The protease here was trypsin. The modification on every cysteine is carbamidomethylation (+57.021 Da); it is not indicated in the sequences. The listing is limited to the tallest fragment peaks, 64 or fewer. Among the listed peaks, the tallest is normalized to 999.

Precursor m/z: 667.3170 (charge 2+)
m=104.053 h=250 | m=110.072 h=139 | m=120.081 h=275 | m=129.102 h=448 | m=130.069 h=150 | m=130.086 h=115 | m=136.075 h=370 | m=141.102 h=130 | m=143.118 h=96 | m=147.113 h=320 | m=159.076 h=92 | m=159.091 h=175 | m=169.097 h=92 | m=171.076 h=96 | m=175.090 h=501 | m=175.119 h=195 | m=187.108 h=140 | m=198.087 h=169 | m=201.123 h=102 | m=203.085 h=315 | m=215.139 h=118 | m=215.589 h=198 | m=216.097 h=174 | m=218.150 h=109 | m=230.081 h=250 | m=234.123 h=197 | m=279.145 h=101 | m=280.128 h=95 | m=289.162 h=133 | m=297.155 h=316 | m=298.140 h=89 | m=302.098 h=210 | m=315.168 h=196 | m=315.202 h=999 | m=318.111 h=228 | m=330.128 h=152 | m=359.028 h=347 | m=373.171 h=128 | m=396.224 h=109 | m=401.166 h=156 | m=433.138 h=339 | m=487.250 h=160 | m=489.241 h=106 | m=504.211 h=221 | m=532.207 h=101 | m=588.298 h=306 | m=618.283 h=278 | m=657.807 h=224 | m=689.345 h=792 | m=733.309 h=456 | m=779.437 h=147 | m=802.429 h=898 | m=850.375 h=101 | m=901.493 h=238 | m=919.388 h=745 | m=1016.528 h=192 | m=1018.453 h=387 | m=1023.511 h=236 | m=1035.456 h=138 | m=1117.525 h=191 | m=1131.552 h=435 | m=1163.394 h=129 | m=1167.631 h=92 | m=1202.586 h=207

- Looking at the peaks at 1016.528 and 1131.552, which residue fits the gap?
  Taking the difference yields 115.024, in agreement with aspartate (D), residue mass 115.027.

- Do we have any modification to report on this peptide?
  No.

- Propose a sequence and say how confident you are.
  MADDVLTTGDPAK (very high)

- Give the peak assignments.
  imm M 104.053 | y1-H2O 129.102 | y1-NH3 130.086 | internal-PA-CO 141.102 | y1 147.113 | internal-TG 159.076 | internal-PA 169.097 | a2 175.090 | y2-NH3 201.123 | b2 203.085 | internal-LT 215.139 | y2 218.150 | internal-ADD 302.098 | y3 315.202 | b3 318.111 | internal-DDV 330.128 | internal-ADDV 401.166 | b4 433.138 | y5 487.250 | a5 504.211 | b5 532.207 | y6 588.298 | y7 689.345 | y8 802.429 | y9 901.493 | y10 1016.528 | y11 1131.552 | y12 1202.586

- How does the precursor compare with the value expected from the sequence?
  We calculate m/z 667.3188, so the error is -2.8 ppm.